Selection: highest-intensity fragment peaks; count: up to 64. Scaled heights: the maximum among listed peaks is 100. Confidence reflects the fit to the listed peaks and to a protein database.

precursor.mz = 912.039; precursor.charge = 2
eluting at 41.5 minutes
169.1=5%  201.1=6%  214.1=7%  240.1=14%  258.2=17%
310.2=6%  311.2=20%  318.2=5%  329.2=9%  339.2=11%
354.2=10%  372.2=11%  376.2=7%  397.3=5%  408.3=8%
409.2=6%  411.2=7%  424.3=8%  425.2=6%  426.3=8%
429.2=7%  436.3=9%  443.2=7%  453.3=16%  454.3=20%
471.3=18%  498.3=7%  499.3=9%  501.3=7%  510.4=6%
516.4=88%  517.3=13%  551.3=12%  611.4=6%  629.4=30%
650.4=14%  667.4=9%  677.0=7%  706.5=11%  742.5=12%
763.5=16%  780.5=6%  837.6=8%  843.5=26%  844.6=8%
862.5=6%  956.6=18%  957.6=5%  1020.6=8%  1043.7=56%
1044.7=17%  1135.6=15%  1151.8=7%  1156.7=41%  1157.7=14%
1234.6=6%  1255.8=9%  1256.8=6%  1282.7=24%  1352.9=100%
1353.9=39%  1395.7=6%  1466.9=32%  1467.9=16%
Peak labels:
240.1  b3-18
258.2  b3
318.2  y3
329.2  a4
339.2  b4-18
443.2  a5
453.3  b5-18
454.3  b5-17
471.3  b5
498.3  y5-18
499.3  y5-17
516.4  y5
517.3  y5+i
551.3  b6-17
611.4  y6-18
629.4  y6
650.4  b7-17
667.4  b7
677.0  y13^2
742.5  y7
763.5  b8-17
780.5  b8
843.5  y8
844.6  y8+i
862.5  y17^2
956.6  y9
957.6  y9+i
1043.7  y10
1044.7  y10+i
1156.7  y11
1157.7  y11+i
1255.8  y12
1256.8  y12+i
1352.9  y13
1353.9  y13+i
1466.9  y14
1467.9  y14+i
Ranked matches:
#1 VGTVNPVISLTILPTNGK: 99%
Modifications: none
Calculated monoisotopic mass: 1822.0564 Da
Source protein: peptidylprolyl isomerase (Nmar_0007, A9A4Z8)
Position in protein: 263-280
Organism: Nitrosopumilus maritimus
Residues whose order the peaks leave open: G2-T3, P14-T15, N16-K18

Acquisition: Origin (species): Nitrosopumilus maritimus SCM1. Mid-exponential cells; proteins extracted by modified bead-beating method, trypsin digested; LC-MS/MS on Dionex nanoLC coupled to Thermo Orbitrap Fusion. Sample details: strain: SCM1; material: whole cells; medium: trace metal clean medium with 1 mM ammonia. enzyme=trypsin. Mass spectrometer: Orbitrap Fusion. MS2 resolution: low (0.5 m/z tolerance).